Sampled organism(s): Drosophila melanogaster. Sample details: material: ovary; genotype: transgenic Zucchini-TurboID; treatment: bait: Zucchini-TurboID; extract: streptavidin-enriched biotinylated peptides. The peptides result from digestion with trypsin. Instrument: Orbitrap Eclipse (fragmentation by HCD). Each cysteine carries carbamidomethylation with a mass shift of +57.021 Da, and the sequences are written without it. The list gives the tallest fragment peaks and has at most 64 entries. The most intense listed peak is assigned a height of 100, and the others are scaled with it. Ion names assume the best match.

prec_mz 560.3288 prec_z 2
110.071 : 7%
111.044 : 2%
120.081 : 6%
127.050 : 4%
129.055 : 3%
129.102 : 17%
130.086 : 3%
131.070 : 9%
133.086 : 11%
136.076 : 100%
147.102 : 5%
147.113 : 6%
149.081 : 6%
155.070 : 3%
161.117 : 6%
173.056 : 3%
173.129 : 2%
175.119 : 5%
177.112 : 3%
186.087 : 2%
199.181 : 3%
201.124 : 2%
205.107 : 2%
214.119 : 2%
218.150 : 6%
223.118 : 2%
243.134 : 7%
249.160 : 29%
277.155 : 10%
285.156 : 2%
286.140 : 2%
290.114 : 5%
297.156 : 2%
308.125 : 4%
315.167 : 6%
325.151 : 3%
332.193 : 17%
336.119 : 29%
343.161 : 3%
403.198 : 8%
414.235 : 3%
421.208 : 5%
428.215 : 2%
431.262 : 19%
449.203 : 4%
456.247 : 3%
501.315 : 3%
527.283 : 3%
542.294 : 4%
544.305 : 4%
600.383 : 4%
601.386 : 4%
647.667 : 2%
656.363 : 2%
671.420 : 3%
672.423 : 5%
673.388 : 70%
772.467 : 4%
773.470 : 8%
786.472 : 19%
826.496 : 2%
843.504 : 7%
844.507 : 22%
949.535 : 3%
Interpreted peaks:
175.12: y1 +R
501.32: y4 +VIN
600.38: y5 +V
671.42: y6 +A
772.47: y7 +T
843.50: y8 +A
277.16: b2 +YL
249.16: a2
136.08: immonium Y
Best match: YLATAVVINR
Assignment confidence: 99%
Modifications: none | Calculated monoisotopic mass: 1118.6448 Da | Precursor mass error: -1.6 ppm | Share of listed intensity explained: 30% | Bonds covered: 6 of 9 | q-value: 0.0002 | Protein: Eukaryotic translation initiation factor 3 subunit E (eIF3e, O77410) | Residues: 253-262